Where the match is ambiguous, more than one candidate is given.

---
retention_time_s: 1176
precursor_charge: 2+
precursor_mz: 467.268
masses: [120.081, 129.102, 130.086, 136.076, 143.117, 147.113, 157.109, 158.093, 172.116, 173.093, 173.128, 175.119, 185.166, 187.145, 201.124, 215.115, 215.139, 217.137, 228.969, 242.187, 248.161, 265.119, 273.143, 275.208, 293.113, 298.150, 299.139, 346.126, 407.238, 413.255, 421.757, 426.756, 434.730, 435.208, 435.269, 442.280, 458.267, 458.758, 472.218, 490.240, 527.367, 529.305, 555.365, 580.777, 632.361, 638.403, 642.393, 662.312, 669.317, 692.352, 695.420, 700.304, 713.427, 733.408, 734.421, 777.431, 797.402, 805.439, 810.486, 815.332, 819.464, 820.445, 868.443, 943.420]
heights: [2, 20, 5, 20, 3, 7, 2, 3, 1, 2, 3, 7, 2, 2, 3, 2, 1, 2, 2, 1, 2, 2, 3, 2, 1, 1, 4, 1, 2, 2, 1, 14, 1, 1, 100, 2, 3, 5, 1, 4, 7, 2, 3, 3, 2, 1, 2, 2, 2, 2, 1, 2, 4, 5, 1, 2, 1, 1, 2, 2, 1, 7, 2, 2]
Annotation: y1 (175.119); y7 (777.431); b4 (442.280); b5 (555.365); y1-H2O (157.109); y1-NH3 (158.093); y2-NH3 (215.115); y5-CH4SO (529.305); y6-CH4SO (642.393); y7-CH4SO (713.427); b7-CH4SO (695.420); a5 (527.367); precursor-CH4SO++ (435.269); precursor-H2O++ (458.267); precursor-NH3++ (458.758)
Putative IDs: {"RALTIM(+15.99)GR": "good, 90%"}
Modified residues: oxidation on M6; Elemental formula: C38H72N14O11S; Calculated mass: 932.5226 Da; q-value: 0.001; Neutral mass: 932.521 Da

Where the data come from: Sample details: organism: Metallosphaera javensis and Candidatus Micrarchaeota ARM-1; material: whole cells; treatment: co-culture with symbiont ARM-1. The protease used was trypsin. Instrument: Orbitrap Exploris 480, HCD.